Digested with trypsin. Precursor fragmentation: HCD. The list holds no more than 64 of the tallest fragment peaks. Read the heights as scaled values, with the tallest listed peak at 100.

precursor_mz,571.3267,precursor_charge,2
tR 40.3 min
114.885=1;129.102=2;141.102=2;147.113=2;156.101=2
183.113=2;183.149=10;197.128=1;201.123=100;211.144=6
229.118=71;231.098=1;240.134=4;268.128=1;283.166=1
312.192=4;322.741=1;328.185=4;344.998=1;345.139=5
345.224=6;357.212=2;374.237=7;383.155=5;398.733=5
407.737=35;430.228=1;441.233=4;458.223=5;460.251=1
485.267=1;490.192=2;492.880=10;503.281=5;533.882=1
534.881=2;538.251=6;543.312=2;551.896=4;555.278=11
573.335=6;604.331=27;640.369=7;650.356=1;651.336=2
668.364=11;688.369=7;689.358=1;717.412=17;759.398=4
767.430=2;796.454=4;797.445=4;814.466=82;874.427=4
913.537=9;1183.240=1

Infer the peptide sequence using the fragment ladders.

The neutral mass of the precursor (m/z 571.3267, 2+) is 1140.639 Da.

Reading the y ions from the C-terminus, with water plus a proton (19.018) as the start:
y1 147.113: +128.095 = K
y3 374.237: +227.124 = maybe A + R, or L/I + N, or Q + V; order not shown
y4 503.281: +129.044 = E
y5 604.331: +101.050 = T
y6 717.412: +113.081 = L/I
y7 814.466: +97.054 = P
y8 913.537: +99.071 = V
MH+ minus the last y ion: 228.11 = maybe D + L/I, or E + V, or M + P; order not shown

b series, reading in from the N-terminus, initial value a proton (1.007):
b2 229.118: +228.111 = maybe D + L/I, or E + V, or M + P; order not shown
b3 328.185: +99.067 = V

Combined: [228.111]VPLTE[227.124]K. These steps give only the mass of each gap. Any L could be I.

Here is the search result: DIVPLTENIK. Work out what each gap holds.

- DI: calculated 228.111, observed 228.111
- NI: calculated 227.127, observed 227.124
The peptide's calculated mass is 1140.639 Da.

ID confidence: confident
Peak labels: a2 = 201.123, y7 = 814.466, b2 = 229.118, y7²⁺ = 407.737, y5 = 604.331, y6 = 717.412, internal-PLTENI = 668.364, internal-PLTEN = 555.278, internal-PL-CO = 183.149, y8 = 913.537, y3 = 374.237, internal-PL = 211.144, y4 = 503.281, y7-H2O²⁺ = 398.733, internal-LTEN = 458.223, internal-TEN = 345.139, b3 = 328.185, y7-H2O = 796.454, y7-NH3 = 797.445, internal-PLTE = 441.233, internal-PLT = 312.192, y1 = 147.113, y1-H2O = 129.102, y3-NH3 = 357.212, internal-VP = 197.128, y4-H2O = 485.267, internal-TE = 231.098